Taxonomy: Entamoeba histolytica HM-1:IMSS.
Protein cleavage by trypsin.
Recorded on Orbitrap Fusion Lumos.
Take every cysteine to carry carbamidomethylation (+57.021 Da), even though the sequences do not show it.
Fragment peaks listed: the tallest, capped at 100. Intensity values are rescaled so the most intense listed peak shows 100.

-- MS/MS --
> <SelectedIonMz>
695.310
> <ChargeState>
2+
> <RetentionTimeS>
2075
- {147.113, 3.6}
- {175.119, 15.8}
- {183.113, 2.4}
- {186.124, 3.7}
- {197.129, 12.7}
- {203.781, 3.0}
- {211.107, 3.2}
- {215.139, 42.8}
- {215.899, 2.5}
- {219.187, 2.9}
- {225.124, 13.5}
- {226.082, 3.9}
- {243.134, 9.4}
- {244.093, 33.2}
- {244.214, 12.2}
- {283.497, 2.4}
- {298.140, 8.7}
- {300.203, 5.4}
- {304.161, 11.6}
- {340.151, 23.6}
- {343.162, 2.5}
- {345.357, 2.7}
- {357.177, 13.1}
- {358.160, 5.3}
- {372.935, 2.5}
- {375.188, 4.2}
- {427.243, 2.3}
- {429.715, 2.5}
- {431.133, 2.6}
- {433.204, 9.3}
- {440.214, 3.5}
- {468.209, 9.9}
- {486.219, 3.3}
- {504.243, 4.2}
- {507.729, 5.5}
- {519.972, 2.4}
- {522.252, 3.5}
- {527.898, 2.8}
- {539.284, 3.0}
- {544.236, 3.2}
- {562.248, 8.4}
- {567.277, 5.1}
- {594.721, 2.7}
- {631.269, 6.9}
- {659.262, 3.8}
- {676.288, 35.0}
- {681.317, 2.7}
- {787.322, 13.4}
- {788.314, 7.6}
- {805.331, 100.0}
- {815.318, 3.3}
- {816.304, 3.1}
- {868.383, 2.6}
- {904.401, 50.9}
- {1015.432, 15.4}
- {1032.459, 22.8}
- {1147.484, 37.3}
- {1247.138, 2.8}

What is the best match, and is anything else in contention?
{"ELDQVENEEER": "99%"}

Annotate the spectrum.
805.331: y6
904.401: y7
215.139: a2
1147.484: y9
676.288: y5
244.093: internal DQ
340.151: b3-H2O
1032.459: y8
175.119: y1
1015.432: y8-NH3
225.124: b2-H2O
787.322: y6-H2O
357.177: internal LDQ
304.161: y2
468.209: b4-H2O
243.134: b2
433.204: y3
562.248: y4
507.729: y8-H2O 2+
358.160: b3
567.277: b5-H2O
659.262: y5-NH3
486.219: b4
544.236: y4-H2O
343.162: internal DQV

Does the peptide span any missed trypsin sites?
There are none.